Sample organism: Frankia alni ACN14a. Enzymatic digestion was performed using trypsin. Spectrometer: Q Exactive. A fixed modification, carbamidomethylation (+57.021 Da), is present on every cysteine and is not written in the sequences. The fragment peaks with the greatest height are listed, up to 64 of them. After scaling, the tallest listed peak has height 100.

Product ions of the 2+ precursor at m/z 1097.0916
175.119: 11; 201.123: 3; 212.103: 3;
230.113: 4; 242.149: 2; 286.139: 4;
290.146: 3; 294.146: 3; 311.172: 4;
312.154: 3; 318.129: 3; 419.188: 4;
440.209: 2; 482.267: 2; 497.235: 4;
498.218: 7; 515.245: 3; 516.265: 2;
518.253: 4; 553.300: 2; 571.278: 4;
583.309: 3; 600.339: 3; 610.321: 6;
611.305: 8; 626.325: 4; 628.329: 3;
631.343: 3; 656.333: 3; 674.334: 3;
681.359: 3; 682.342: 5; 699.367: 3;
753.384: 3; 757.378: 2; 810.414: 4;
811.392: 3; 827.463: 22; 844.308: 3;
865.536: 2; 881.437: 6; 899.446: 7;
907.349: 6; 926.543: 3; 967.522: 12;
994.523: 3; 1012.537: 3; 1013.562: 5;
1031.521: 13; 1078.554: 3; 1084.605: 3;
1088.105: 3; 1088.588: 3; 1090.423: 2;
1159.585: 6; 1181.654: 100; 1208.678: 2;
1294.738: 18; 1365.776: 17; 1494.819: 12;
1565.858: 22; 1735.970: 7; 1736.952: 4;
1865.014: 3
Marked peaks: 175.119 = y1+ +R, 290.146 = y2+ +D, 419.188 = y3+ +E, 518.253 = y4+ +V, 631.343 = y5+ +L, 827.463 = y7+ +PV, 926.543 = y8+ +V, 1013.562 = y9+ +S, 1084.605 = y10+ +A, 1181.654 = y11+ +P, 1294.738 = y12+ +L, 1365.776 = y13+ +A, 1494.819 = y14+ +E, 1565.858 = y15+ +A, 1735.970 = y17+ +GI, 1865.014 = y18+ +E, 230.113 = b2+ +QT, 515.245 = b5+ +VEG, 628.329 = b6+ +I, 699.367 = b7+ +A, 899.446 = b9+ +EA, 1012.537 = b10+ +L, 212.103 = b2-H2O+, 311.172 = b3-H2O+, 312.154 = b3-NH3+, 440.209 = b4-H2O+, 497.235 = b5-H2O+, 498.218 = b5-NH3+, 610.321 = b6-H2O+, 611.305 = b6-NH3+, 681.359 = b7-H2O+, 682.342 = b7-NH3+, 811.392 = b8-NH3+, 881.437 = b9-H2O+, 994.523 = b10-H2O+, 600.339 = a6+, 1088.588 = precursor-NH3++, 201.123 = internal TV, 242.149 = internal GIA, 286.139 = internal VEG
Leading candidate: QTVEGIAEALPASVPVLVEDR - 0.99
Modifications: none
Monoisotopic mass: 2192.1689 Da
Bonds covered: 18 of 20
From protein: Phosphohistidine phosphatase (FRAAL2285, Q0RNF4)
Residues: 64-84
Precursor neutral mass: 2192.169 Da